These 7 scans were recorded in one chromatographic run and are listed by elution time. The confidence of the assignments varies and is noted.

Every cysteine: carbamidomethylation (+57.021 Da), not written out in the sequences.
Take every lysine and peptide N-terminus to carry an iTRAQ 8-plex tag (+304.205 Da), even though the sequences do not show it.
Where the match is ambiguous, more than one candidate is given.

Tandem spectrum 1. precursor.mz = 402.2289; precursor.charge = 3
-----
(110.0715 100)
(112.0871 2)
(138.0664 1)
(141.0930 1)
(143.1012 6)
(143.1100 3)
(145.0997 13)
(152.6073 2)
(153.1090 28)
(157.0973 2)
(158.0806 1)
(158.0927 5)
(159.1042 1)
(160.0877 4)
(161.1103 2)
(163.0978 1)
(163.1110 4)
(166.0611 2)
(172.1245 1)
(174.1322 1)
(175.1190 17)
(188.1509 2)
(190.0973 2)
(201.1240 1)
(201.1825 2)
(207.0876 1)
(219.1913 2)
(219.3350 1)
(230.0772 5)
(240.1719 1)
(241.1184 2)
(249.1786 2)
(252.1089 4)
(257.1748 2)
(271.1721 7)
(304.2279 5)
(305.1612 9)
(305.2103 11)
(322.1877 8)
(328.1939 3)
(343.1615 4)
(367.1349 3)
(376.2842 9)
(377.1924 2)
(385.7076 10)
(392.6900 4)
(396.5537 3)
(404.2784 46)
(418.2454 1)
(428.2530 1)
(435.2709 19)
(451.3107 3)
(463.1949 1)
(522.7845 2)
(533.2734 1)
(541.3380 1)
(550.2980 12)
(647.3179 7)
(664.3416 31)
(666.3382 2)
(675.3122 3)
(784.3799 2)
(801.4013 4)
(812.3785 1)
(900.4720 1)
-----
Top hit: VHNDIFR (confidence 99%)
Precursor mass error: -1.5 ppm; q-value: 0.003; Taxon: Penaeus vannamei; Termini: one end was not made by the enzyme
Annotation: 175.1190 (y1), 322.1877 (y2), 435.2709 (y3), 550.2980 (y4), 664.3416 (y5), 801.4013 (y6), 404.2784 (b1), 541.3380 (b2), 271.1721 (b2^2), 328.1939 (b3^2), 385.7076 (b4^2), 158.0927 (y1-NH3), 305.1612 (y2-NH3), 418.2454 (y3-NH3), 533.2734 (y4-NH3), 647.3179 (y5-NH3), 784.3799 (y6-NH3), 392.6900 (y6-NH3^2), 377.1924 (b4-NH3^2), 376.2842 (a1), 396.5537 (prec-NH3^3), 230.0772 (internal ND), 252.1089 (internal HN), 343.1615 (internal NDI), 367.1349 (internal HND), 110.0715 (imm. H), 112.0871 (imm. R-NH3), 305.2103 (cleaved tag)

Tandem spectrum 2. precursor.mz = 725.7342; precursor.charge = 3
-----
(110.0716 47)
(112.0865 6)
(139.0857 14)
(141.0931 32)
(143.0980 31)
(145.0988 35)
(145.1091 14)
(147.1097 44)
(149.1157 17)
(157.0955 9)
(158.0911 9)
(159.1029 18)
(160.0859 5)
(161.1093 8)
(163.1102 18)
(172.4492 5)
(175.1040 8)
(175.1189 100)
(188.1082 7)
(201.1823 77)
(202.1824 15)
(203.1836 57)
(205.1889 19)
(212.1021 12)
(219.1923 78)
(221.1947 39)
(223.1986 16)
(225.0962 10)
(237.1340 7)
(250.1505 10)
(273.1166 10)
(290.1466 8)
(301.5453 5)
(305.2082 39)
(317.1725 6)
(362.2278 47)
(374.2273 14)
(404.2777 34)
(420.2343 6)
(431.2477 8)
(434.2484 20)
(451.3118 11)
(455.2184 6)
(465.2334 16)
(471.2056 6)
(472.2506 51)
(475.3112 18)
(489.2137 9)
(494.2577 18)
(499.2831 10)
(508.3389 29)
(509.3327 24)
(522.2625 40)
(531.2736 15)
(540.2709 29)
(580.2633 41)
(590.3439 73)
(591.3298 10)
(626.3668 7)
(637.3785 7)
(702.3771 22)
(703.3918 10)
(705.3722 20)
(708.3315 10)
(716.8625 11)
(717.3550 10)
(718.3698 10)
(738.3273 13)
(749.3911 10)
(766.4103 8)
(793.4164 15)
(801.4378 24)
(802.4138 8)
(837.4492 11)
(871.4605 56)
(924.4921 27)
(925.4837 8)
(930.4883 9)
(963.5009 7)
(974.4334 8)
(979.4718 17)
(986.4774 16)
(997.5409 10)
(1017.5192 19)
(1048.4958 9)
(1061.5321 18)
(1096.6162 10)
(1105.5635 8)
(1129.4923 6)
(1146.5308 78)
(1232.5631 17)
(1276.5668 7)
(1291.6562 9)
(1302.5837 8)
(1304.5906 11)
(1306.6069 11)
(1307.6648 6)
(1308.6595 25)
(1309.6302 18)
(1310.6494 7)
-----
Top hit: VADPNLTVHSAEEGK (confidence 99%)
Precursor mass error: +0.7 ppm; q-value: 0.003; Taxon: Penaeus vannamei; Termini: one end was not made by the enzyme
Annotation: 451.3118 (y1), 508.3389 (y2), 637.3785 (y3), 766.4103 (y4), 837.4492 (y5), 924.4921 (y6), 1061.5321 (y7), 531.2736 (y7^2), 793.4164 (y12^2), 404.2777 (b1), 475.3112 (b2), 590.3439 (b3), 801.4378 (b5), 705.3722 (b11^2), 749.3911 (y4-NH3), 522.2625 (y7-H2O^2), 997.5409 (b7-H2O), 1096.6162 (b8-H2O), 110.0716 (imm. H), 305.2082 (cleaved tag)

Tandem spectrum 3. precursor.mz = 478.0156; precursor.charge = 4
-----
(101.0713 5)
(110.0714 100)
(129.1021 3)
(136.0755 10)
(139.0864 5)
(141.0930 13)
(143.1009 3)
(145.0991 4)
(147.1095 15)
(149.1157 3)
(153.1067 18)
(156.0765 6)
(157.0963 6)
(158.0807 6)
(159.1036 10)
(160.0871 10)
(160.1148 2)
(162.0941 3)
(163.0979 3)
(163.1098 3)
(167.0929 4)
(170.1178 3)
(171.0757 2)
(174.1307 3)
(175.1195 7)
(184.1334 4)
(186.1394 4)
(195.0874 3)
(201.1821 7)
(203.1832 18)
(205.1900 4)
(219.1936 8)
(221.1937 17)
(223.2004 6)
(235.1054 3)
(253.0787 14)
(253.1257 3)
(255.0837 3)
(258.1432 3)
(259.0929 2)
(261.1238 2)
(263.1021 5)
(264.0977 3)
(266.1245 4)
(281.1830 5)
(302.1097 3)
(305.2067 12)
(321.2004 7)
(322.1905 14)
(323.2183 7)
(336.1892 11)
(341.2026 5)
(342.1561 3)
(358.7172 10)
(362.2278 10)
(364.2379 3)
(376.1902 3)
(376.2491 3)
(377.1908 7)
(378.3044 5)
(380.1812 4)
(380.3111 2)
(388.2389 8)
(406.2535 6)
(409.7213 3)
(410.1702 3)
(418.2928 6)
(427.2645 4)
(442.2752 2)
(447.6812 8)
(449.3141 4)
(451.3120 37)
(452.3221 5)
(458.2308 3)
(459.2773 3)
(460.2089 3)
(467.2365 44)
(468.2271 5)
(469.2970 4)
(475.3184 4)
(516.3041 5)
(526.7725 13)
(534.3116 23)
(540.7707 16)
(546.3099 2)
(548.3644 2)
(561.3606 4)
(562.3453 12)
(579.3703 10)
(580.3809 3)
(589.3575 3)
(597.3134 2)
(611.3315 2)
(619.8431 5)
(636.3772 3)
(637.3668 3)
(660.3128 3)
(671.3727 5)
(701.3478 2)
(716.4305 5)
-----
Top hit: TAGHFDFLHQK (confidence 99%)
Precursor mass error: -7.0 ppm; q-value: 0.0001; Taxon: Penaeus vannamei; Termini: one end was not made by the enzyme
Annotation: 451.3120 (y1), 579.3703 (y2), 716.4305 (y3), 358.7172 (y3^2), 546.3099 (y6^2), 619.8431 (y7^2), 406.2535 (b1), 534.3116 (b3), 671.3727 (b4), 336.1892 (b4^2), 409.7213 (b5^2), 467.2365 (b6^2), 540.7707 (b7^2), 597.3134 (b8^2), 561.3606 (y2-H2O), 562.3453 (y2-NH3), 611.3315 (y7-NH3^2), 459.2773 (b2-H2O), 516.3041 (b3-H2O), 458.2308 (b6-H2O^2), 167.0929 (internal GH-CO), 195.0874 (internal GH), 235.1054 (internal FD-CO), 263.1021 (internal FD), 266.1245 (internal HQ), 410.1702 (internal FDF), 101.0713 (imm. Q), 110.0714 (imm. H)

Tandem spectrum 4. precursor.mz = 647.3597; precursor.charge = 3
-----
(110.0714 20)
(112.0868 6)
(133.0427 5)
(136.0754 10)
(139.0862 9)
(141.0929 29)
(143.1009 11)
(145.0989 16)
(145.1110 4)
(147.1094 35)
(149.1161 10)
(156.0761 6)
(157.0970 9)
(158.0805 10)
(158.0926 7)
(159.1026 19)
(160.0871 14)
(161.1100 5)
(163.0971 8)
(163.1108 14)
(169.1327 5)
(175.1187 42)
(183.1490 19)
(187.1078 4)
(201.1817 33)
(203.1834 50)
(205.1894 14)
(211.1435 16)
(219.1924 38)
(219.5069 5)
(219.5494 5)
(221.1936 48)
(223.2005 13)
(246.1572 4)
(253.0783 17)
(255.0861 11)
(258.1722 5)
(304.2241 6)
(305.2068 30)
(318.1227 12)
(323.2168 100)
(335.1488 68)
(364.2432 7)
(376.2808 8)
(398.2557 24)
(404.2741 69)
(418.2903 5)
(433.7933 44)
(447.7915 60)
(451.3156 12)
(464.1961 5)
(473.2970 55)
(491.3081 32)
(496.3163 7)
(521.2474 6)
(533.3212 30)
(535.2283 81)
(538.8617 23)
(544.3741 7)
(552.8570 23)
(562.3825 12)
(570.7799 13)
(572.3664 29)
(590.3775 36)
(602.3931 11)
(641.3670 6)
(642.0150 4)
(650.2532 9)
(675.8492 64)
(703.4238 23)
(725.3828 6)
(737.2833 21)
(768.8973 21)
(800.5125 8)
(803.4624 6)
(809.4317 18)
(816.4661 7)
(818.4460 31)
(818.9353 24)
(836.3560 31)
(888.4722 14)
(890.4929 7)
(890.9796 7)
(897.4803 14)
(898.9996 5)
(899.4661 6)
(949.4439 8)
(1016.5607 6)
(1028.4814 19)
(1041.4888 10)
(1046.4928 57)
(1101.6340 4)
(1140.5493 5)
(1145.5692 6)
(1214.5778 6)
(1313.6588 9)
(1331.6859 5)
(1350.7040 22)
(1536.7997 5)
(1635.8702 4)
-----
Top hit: no reliable match

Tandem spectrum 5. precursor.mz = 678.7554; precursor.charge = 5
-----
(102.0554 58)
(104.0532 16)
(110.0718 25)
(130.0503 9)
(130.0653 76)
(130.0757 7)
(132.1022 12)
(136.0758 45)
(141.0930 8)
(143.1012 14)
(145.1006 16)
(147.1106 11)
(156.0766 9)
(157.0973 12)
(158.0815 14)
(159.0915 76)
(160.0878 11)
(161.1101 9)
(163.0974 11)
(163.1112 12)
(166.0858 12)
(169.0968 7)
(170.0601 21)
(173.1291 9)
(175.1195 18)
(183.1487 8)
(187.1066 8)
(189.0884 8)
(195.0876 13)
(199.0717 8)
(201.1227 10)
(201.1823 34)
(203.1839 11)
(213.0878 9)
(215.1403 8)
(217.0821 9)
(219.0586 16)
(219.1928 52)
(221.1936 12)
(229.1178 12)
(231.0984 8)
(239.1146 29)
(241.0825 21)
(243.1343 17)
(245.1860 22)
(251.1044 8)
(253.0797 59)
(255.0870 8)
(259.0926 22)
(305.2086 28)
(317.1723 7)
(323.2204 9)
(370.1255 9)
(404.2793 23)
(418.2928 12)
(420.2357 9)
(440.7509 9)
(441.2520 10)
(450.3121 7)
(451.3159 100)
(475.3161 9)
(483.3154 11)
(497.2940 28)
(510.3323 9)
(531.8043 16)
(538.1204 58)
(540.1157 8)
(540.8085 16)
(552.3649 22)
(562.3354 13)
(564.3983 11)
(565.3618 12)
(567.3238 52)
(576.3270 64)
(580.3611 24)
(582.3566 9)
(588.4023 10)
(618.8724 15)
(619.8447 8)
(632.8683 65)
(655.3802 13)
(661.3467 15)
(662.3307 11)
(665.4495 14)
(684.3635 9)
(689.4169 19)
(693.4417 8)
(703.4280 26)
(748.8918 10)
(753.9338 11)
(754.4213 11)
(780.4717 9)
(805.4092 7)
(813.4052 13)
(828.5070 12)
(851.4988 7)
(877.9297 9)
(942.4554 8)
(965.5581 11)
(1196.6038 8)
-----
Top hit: VNHPQISAILEEEEEECLHYLTK (confidence 99%)
Precursor mass error: -0.8 ppm; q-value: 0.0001; Taxon: Penaeus vannamei; Termini: one end was not made by the enzyme
Annotation: 451.3159 (y1), 552.3649 (y2), 665.4495 (y3), 828.5070 (y4), 965.5581 (y5), 619.8447 (y7^2), 684.3635 (y8^2), 748.8918 (y9^2), 813.4052 (y10^2), 877.9297 (y11^2), 942.4554 (y12^2), 404.2793 (b1), 655.3802 (b3), 440.7509 (b5^2), 497.2940 (b6^2), 540.8085 (b7^2), 576.3270 (b8^2), 632.8683 (b9^2), 689.4169 (b10^2), 753.9338 (b11^2), 531.8043 (b7-H2O^2), 567.3238 (b8-H2O^2), 102.0554 (imm. E), 110.0718 (imm. H), 136.0758 (imm. Y)

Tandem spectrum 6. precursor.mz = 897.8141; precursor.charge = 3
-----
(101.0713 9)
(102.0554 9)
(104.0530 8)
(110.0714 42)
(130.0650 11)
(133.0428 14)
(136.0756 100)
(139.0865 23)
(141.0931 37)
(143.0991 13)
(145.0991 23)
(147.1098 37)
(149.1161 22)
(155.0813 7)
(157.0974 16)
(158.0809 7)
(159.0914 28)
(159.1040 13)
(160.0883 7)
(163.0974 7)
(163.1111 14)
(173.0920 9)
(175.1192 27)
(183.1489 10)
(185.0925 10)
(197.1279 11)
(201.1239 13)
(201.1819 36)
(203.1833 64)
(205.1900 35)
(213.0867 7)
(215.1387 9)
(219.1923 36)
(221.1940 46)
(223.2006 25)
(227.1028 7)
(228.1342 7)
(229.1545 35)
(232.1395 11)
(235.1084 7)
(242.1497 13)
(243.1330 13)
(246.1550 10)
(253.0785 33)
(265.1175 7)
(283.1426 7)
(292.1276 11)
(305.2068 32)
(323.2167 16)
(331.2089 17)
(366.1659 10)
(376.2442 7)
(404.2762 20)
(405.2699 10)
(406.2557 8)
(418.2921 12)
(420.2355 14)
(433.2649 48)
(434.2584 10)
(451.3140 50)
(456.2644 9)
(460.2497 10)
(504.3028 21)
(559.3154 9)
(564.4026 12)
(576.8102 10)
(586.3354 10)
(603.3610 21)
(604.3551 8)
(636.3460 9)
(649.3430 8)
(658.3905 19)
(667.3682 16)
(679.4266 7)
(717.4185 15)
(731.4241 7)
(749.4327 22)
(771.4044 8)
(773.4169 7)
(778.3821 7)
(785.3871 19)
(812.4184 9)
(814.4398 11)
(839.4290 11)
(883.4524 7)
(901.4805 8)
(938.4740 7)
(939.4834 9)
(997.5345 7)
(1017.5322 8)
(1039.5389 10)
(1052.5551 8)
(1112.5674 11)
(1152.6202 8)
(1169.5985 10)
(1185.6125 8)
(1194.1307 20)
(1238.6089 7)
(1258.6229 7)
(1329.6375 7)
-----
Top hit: QAYFSLEDLDKDVVEVGR (confidence 99%)
Precursor mass error: -6.4 ppm; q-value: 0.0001; Taxon: Penaeus vannamei; Termini: one end was not made by the enzyme
Annotation: 175.1192 (y1), 232.1395 (y2), 331.2089 (y3), 460.2497 (y4), 559.3154 (y5), 658.3905 (y6), 773.4169 (y7), 603.3610 (y8^2), 717.4185 (y10^2), 433.2649 (b1), 504.3028 (b2), 667.3682 (b3), 814.4398 (b4), 901.4805 (b5), 1258.6229 (b8), 1017.5322 (b12^2), 883.4524 (b5-H2O), 997.5345 (b6-NH3), 405.2699 (a1), 101.0713 (imm. Q), 102.0554 (imm. E), 136.0756 (imm. Y)

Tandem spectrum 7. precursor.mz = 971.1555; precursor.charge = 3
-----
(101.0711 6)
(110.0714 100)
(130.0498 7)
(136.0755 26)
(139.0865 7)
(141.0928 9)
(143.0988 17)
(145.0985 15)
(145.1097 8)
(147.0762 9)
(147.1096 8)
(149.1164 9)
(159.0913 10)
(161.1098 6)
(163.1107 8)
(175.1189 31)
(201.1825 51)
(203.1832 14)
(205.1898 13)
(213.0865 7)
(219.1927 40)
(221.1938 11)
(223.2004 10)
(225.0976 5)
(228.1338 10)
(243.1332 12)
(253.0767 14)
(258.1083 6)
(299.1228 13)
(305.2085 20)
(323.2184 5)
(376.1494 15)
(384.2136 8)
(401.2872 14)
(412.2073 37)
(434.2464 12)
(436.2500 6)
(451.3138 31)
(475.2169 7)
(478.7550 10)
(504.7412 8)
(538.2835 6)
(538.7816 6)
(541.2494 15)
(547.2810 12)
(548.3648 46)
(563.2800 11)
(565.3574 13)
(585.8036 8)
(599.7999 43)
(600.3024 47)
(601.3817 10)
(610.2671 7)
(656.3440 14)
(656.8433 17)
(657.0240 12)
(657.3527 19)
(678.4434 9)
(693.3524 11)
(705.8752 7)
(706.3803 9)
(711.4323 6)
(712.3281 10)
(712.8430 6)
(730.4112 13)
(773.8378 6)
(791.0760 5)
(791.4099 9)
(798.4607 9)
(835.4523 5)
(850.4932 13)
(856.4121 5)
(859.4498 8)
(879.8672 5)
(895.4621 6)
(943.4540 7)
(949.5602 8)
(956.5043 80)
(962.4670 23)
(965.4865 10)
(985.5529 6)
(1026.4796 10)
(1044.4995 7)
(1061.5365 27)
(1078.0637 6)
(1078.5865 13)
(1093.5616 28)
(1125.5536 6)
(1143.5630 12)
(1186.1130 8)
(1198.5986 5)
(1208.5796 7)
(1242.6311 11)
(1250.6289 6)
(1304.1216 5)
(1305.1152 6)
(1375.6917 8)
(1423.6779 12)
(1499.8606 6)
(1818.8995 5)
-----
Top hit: MAADYSTVVQFSN[+0.9840]IEVGDLNK selected as M+1 (confidence 45%); or MAADYSTVVQ[+0.9840]FSN[+0.9840]IEVGDLNK (confidence 30%); or MAADYSTVVQ[+0.9840]FSNIEVGDLNK selected as M+1 (confidence 15%)
The 1 Da shift has two readings: isotope or deamidation.
Annotation (top candidate): 451.3138 (y1), 565.3574 (y2), 678.4434 (y3), 850.4932 (y5), 949.5602 (y6), 1078.5865 (y7), 436.2500 (b1), 693.3524 (b4), 856.4121 (b5), 943.4540 (b6), 1044.4995 (b7), 1143.5630 (b8), 1242.6311 (b9), 1026.4796 (b7-H2O), 1125.5536 (b8-H2O), 101.0711 (imm. Q), 136.0755 (imm. Y)

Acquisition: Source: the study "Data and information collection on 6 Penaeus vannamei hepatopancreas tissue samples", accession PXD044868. The sample material stems from Penaeus vannamei. The sample: material: hepatopancreas; treatment: white spot syndrome virus infection; time: 12 h post infection. Proteins were subjected to digestion with trypsin. Acquired on Q Exactive HF.